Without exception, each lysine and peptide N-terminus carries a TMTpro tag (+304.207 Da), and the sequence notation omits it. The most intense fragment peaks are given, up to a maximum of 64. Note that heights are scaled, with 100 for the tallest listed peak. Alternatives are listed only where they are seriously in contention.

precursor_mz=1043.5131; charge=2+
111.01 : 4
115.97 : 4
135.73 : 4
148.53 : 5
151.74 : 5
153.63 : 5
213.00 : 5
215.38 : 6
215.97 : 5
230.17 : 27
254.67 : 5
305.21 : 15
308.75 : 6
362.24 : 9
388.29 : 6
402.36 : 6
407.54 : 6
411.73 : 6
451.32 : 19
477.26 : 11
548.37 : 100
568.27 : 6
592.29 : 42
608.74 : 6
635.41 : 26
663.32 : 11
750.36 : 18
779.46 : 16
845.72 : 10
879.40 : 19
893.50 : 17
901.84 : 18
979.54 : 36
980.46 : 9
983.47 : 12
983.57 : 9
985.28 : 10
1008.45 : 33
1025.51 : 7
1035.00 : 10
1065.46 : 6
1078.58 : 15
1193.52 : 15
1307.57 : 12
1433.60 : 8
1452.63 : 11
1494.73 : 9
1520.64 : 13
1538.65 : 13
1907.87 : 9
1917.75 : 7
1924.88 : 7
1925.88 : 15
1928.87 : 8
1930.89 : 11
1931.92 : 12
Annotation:
451.32 y1
548.37 y2
635.41 y3
779.46 y5
893.50 y6
1078.58 y8
1494.73 y12
362.24 b1
477.26 b2
592.29 b3
663.32 b4
750.36 b5
879.40 b6
1008.45 b7
1065.46 b8
1193.52 b9
1307.57 b10
1538.65 b13
1433.60 b12-H2O
1520.64 b13-H2O
1035.00 prec-NH3^2
305.21 intact tag
Likeliest peptide: GDDASEEGQNGSSPK [0.99]
Modified residues: only the fixed ones | Formula: C72[13C]14H138N20[15N]4O35 | Mass error: +0.4 ppm | Backbone bonds with an ion: 13 of 14 | Species: Mus musculus | Order not shown by the fragments: G11-S12

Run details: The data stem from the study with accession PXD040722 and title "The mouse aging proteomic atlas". Sample source (organism): Mus musculus. Recorded for this sample: strain: C57BL/6J; genotype: wild type; mixed in run: ages 6, 15, 24 and 30 months. For digestion, trypsin was used. The measurements were made on Orbitrap Fusion Lumos.